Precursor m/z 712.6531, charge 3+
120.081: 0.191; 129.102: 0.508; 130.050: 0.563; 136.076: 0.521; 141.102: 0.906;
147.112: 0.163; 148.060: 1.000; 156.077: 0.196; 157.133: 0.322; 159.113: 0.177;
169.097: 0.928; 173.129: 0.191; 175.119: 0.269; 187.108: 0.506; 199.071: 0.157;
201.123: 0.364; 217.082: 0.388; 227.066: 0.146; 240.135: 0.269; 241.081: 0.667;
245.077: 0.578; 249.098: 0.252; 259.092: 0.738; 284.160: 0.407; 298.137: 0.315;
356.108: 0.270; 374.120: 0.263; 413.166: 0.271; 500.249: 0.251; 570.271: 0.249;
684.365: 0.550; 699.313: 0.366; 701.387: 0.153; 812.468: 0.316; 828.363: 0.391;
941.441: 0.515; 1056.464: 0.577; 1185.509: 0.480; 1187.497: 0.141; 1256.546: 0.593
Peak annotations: 148.060 y1 +E, 500.249 b4, 684.365 b6 +IA, 812.468 b7 +K, 130.050 y1-H2O, 259.092 y2-H2O, 374.120 y3-H2O, 201.123 a2
Candidates, best first:
  DLDRIAKTTVDEEEEDEE, 60%
Observed mass: 2134.937 Da

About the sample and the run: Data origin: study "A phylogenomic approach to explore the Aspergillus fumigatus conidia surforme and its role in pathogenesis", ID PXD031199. Conditions of this sample: material: conidial surface peptides (trypsin shaving); medium: potato dextrose agar. Digestion enzyme: trypsin. Instrument of acquisition: Q Exactive HF.